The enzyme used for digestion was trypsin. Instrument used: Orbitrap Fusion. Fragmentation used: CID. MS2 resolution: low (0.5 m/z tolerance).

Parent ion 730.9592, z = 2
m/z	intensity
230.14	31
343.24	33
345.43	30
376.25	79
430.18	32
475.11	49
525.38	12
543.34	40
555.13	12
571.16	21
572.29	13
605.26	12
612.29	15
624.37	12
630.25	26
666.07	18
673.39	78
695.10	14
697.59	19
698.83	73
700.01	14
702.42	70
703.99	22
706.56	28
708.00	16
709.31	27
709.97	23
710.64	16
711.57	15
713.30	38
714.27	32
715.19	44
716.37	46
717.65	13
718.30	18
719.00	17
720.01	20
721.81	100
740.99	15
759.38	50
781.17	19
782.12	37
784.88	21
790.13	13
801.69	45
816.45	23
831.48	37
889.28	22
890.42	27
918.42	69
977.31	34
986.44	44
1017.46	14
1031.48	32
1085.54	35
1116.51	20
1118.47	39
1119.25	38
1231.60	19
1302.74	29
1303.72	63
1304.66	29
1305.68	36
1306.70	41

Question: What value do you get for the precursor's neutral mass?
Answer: 1459.904 Da, obtained as 2 × (m/z − 1.00728).

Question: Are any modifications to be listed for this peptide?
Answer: Yes. To report: a TMT 6/10/11-plex tag on the N-terminus, acetylation on K7 and a TMT 6/10/11-plex tag on K9.

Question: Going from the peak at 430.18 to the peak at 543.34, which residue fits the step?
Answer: They sit 113.16 apart, and that matches leucine or isoleucine (L/I) (residue mass 113.08).

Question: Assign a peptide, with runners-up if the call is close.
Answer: [TMT6plex]-LSLSEGK[Acetyl]VK[TMT6plex] (prob. 99%)

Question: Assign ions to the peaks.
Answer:
ion	m/z
precursor-H2O(2+)	721.81
y1	376.25
y4	702.42
y6	918.42
b5	759.38
b7	986.44
b3	543.34
y8	1118.47
y5	831.48
b8	1085.54
b1	343.24
b2	430.18
y7	1031.48
b4	630.25
b6	816.45
b4-H2O	612.29
b3-H2O	525.38

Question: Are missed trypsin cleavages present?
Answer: No site was missed.

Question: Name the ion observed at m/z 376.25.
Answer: m/z 376.25 is y1: the last residue (K), charge 1+.

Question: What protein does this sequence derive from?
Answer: Cytokine-like nuclear factor N-PAC (GLYR1, Q49A26), residues 129 to 137.